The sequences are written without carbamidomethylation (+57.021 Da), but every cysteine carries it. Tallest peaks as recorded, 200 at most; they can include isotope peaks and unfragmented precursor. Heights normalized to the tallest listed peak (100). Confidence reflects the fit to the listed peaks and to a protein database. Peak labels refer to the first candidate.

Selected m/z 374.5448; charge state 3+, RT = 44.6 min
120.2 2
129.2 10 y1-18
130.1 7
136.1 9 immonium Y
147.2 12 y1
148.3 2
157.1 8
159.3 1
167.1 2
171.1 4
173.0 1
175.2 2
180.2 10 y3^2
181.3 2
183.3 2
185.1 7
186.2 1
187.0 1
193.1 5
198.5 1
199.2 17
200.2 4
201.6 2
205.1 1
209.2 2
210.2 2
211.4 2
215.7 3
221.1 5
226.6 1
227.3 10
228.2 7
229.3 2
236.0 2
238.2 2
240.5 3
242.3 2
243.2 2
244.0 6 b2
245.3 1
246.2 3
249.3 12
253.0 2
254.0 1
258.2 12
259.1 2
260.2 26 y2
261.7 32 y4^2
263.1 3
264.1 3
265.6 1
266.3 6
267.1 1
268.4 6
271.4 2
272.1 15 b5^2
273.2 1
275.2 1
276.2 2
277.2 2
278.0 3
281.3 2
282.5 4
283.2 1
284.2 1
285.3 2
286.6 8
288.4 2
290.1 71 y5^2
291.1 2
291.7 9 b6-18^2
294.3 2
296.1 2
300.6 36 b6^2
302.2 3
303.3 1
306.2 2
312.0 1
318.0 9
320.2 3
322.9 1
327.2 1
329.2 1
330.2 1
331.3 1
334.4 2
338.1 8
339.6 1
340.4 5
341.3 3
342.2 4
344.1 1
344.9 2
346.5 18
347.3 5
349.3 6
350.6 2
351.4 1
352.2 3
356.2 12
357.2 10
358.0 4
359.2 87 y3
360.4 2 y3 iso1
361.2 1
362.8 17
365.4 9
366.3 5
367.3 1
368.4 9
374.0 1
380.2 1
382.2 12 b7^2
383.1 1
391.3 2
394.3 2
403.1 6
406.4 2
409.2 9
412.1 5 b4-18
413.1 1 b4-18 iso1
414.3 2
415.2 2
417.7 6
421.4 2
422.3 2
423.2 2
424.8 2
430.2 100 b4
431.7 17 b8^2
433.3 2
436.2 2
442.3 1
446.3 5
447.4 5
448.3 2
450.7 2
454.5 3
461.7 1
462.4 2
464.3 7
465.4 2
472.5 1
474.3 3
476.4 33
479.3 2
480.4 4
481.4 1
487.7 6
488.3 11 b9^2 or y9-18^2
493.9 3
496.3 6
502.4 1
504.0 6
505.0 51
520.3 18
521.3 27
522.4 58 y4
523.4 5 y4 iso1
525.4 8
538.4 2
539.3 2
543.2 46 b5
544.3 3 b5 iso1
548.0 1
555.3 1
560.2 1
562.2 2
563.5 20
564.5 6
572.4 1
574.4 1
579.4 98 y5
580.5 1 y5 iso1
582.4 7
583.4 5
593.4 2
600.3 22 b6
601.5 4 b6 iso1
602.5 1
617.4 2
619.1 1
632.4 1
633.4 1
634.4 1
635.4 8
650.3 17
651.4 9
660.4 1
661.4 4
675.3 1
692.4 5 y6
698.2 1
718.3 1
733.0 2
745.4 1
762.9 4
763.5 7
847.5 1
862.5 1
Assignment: KDGELGYVLK (very high, 99%)
Formula: C51H84N12O16; Error: -0.2 ppm; Explained intensity: 50%; Bond coverage: 7 of 9; Protein's organism: Staphylococcus aureus; Precursor neutral mass: 1120.613 Da; Residues the ladder does not order: K1-D2, G3-E4

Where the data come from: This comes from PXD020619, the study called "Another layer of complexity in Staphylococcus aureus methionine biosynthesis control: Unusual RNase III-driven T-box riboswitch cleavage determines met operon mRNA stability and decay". Biological source: Staphylococcus aureus subsp. aureus str. Newman. The sample: strain: Newman; material: cells; medium: chemically defined medium without methionine; treatment: methionine addition after methionine deprivation; dose: 10 mM methionine; time: 240 min after methionine addition; method: Orbitrap Elite, label-free. Proteolysis was carried out with trypsin. Fragmentation type: CID. Fragments were measured at unit resolution, so match them within 0.5 m/z.